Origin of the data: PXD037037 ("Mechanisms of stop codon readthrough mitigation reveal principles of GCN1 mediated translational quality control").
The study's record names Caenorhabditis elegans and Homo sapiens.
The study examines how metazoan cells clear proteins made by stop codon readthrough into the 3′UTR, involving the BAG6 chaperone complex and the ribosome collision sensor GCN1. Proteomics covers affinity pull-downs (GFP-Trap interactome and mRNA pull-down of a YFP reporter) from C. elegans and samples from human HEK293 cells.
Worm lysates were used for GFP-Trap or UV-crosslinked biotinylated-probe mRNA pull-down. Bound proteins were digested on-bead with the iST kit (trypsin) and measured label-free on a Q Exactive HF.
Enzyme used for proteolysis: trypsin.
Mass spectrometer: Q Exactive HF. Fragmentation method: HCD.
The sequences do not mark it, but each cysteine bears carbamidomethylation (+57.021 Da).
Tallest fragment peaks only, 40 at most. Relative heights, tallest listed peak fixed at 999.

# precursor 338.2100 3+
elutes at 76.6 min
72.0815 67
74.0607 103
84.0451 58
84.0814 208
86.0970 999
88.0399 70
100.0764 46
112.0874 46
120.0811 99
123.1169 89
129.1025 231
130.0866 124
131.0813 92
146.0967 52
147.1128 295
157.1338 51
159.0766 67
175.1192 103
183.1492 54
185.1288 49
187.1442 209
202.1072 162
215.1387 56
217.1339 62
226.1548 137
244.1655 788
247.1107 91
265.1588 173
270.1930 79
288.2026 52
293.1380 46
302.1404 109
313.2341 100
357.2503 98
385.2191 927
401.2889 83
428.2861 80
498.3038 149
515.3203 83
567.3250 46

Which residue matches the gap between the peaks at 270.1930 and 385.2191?
Gap: 115.0261 | Match: aspartate (D) | Residue mass: 115.0269

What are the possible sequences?
RLDISALPK (prob. 0.99)

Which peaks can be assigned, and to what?
y1 at 147.1128; y1^2 at 74.0607; y2 at 244.1655; y3 at 357.2503; y4 at 428.2861; y5 at 515.3203; b2 at 270.1930; b3 at 385.2191; b4 at 498.3038; y1-H2O at 129.1025; y1-NH3 at 130.0866; y2-H2O at 226.1548; b5-H2O at 567.3250; internal SA-CO at 131.0813; internal AL-CO at 157.1338; internal SA at 159.0766; internal AL at 185.1288; immonium K-NH3 at 84.0814; immonium L/I at 86.0970; immonium D at 88.0399; immonium R-NH3 at 112.0874

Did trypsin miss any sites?
The peptide has 1, after R1.

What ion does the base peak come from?
The peak at m/z 86.0970 comes from immonium L/I, that is, the immonium ion of leucine or isoleucine.

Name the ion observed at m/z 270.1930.
Identity of m/z 270.1930: b2 - the first 2 residues (RL), charge 1+.

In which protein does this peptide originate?
Galectin (lec-5, G5EFI4, Caenorhabditis elegans), residues 197 to 205.